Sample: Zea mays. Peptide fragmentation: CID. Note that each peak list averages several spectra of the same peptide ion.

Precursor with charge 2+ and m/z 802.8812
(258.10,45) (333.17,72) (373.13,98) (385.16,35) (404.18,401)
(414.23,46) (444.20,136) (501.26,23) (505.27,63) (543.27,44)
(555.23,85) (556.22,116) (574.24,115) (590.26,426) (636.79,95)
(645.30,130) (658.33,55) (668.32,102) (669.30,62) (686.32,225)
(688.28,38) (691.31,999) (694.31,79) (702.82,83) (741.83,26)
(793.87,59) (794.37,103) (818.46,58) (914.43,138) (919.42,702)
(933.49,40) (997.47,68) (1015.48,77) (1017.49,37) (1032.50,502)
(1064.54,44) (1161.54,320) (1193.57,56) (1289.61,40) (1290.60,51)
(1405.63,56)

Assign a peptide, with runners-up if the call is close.
SLDQELDITWGDGR (secure)

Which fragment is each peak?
{"y4+": 404.18, "y5+": 590.26, "y6+": 691.31, "y8+": 919.42, "y9+": 1032.50, "y10+": 1161.54, "y11++": 645.30, "y12++": 702.82, "b4+": 444.20, "b6+": 686.32, "b8+": 914.43, "b9+": 1015.48, "y11-NH3++": 636.79, "y12-NH3++": 694.31, "b5-H2O+": 555.23, "b5-NH3+": 556.22, "b6-H2O+": 668.32, "b6-NH3+": 669.30, "b9-H2O+": 997.47, "a6+": 658.33, "precursor-H2O++": 793.87, "precursor-NH3++": 794.37, "int(QE)": 258.10, "int(DQE)": 373.13}